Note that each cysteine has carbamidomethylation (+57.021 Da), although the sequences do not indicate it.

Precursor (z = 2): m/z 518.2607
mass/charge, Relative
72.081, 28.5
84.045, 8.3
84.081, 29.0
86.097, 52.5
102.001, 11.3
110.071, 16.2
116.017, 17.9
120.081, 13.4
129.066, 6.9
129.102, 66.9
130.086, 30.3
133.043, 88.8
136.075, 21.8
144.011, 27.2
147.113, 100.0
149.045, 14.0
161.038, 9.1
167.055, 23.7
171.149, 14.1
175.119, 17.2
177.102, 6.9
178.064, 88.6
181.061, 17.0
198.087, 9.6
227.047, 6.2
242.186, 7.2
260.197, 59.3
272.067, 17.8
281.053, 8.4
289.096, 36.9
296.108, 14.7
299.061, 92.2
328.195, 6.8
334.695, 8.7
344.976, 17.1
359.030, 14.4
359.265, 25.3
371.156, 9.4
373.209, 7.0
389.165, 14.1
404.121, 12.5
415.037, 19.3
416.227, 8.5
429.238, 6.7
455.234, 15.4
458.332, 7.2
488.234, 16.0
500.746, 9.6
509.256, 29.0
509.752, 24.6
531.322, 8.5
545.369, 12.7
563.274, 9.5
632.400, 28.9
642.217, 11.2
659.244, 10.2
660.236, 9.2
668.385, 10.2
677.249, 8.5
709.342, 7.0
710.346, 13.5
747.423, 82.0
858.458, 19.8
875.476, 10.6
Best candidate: CQDSSVVIK
Match probability: 99%
Also possible: -
Formula: C42H74N12O16S; Theoretical neutral mass: 1034.5066 Da; Precursor error: +0.2 ppm; Matched intensity: 57%; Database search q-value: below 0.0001
Assigned peaks:
72.081 → V immonium
84.045 → Q-NH3 immonium
84.081 → K-NH3 immonium
86.097 → L/I immonium
129.102 → y1-H2O
130.086 → y1-NH3
133.043 → a1
147.113 → y1
242.186 → y2-H2O
260.197 → y2
272.067 → b2-NH3
289.096 → b2
359.265 → y3
373.209 → int(SSVV)
389.165 → int(DSSV)
404.121 → b3
429.238 → y8-H2O++
458.332 → y4
509.256 → precursor-H2O++
509.752 → precursor-NH3++
545.369 → y5
632.400 → y6
659.244 → b6-H2O
660.236 → b6-NH3
677.249 → b6
747.423 → y7
858.458 → y8-NH3
875.476 → y8

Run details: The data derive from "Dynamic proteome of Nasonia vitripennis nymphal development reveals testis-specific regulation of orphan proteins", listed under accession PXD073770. Sample source (organism): Nasonia vitripennis. Protein cleavage by trypsin. The instrument was Q Exactive HF.